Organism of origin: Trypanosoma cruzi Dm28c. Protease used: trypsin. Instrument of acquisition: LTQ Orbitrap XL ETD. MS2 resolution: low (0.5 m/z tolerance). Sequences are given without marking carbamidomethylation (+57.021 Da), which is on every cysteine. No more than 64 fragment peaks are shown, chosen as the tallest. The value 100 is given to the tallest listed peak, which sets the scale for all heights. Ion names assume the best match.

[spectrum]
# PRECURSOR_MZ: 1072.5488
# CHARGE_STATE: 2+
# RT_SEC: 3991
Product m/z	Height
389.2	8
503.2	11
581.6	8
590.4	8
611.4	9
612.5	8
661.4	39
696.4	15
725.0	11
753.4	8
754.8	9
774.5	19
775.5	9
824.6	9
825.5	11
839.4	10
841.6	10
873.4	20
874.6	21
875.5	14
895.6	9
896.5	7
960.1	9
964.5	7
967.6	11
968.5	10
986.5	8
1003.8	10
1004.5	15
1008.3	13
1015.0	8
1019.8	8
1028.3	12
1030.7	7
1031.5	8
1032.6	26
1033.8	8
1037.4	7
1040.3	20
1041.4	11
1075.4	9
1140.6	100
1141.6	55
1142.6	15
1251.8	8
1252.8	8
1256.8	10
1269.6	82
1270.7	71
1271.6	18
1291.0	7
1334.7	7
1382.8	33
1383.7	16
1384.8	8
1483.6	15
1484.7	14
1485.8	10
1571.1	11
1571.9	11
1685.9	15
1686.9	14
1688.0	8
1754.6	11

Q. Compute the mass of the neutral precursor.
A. The value is 2143.083 Da, the product of (m/z − 1.00728) and 2.

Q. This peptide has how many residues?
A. Its length is 20 residues.

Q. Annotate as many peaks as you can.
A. 503.2: y4, 590.4: y5, 661.4: y6, 774.5: y7, 775.5: y7 13C, 873.4: y8, 986.5: b9-H2O, 1004.5: b9, 1037.4: y19^2, 1075.4: b10, 1140.6: y11, 1141.6: y11 13C, 1269.6: y12, 1270.7: y12 13C, 1382.8: y13, 1383.7: y13 13C, 1685.9: y16, 1686.9: y16 13C

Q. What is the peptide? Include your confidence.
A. ANCIDSTLEAPVVIASELNK
Estimated confidence: 0.99